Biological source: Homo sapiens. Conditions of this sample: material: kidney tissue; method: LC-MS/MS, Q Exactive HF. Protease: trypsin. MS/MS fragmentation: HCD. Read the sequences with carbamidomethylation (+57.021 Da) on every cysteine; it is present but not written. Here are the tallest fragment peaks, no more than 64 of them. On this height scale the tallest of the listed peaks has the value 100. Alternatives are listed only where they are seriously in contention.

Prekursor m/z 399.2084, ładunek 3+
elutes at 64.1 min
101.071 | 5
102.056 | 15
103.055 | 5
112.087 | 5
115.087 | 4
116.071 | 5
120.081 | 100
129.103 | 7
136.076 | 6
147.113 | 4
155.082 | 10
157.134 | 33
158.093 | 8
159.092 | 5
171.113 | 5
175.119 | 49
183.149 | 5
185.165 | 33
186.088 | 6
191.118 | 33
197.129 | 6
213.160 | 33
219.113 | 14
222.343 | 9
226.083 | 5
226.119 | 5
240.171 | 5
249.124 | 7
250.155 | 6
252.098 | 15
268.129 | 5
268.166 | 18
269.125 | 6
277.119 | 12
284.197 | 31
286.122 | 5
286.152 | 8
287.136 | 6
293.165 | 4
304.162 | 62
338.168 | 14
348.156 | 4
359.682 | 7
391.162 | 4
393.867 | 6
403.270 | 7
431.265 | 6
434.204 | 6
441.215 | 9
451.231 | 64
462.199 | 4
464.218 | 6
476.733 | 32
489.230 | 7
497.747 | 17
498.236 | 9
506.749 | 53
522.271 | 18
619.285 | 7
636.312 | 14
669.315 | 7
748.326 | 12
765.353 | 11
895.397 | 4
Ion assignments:
| m/z | ion |
|---|---|
| 175.119 | y1 |
| 304.162 | y2 |
| 451.231 | y3 |
| 226.119 | y3++ |
| 522.271 | y4 |
| 636.312 | y5 |
| 765.353 | y6 |
| 213.160 | b2 |
| 284.197 | b3 |
| 431.265 | b4 |
| 158.093 | y1-NH3 |
| 286.152 | y2-H2O |
| 287.136 | y2-NH3 |
| 434.204 | y3-NH3 |
| 619.285 | y5-NH3 |
| 748.326 | y6-NH3 |
| 895.397 | y7-NH3 |
| 185.165 | a2 |
| 403.270 | a4 |
| 171.113 | internal VA |
| 186.088 | internal NA |
| 191.118 | internal AF-CO |
| 219.113 | internal AF |
| 249.124 | internal FE-CO |
| 277.119 | internal FE |
| 348.156 | internal AFE |
| 391.162 | internal FEN |
| 462.199 | internal AFEN |
| 102.056 | imm E |
| 112.087 | imm R-NH3 |
| 120.081 | imm F |
Putative IDs:
  IVAFENAFER, 99%
Theoretical neutral mass: 1194.6033 Da
Precursor error: +0.0 ppm
Intensity explained: 64%
Cleavages seen: 8 of 9
Organism: Homo sapiens
Residues whose order the peaks leave open: I1-V2